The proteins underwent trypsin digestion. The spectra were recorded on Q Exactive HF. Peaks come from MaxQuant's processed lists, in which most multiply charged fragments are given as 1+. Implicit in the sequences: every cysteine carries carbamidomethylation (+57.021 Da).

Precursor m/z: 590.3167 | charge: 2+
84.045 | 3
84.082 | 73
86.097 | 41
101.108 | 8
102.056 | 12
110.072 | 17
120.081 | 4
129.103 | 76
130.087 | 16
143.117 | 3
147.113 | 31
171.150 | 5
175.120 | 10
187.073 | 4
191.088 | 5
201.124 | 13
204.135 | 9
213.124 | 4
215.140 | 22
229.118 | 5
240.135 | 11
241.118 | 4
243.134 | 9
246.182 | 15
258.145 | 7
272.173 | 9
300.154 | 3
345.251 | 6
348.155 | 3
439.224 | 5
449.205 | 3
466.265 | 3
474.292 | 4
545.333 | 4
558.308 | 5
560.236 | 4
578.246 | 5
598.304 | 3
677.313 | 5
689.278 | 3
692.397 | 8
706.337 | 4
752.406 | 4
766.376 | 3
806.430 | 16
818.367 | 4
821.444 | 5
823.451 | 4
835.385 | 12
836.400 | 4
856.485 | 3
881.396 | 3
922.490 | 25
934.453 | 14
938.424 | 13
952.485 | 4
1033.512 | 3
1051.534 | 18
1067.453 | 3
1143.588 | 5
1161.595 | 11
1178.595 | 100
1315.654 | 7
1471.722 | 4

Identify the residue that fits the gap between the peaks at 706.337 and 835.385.
Observed difference: 129.048. Matching residue: glutamate (E). Residue mass: 129.043.

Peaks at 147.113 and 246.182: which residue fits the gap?
Subtraction gives 99.069, which matches the residue mass of valine (V) (99.068).

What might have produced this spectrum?
KETEFAEVVK - confident, 99%

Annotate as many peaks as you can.
imm(E-H2O) (84.045); imm(K-NH3) (84.082); a1 (101.108); imm(E) (102.056); imm(F) (120.081); y1-H2O (129.103); y1-NH3 (130.087); y1 (147.113); b2-H2O (240.135); b2-NH3 (241.118); y2 (246.182); b2 (258.145); internal-AEV (300.154); y3 (345.251); internal-EFA (348.155); internal-TEFA (449.205); y4 (474.292); y5 (545.333); y6 (692.397); b6 (706.337); y7 (821.444); b7 (835.385); y8 (922.490); b8 (934.453); y9 (1051.534)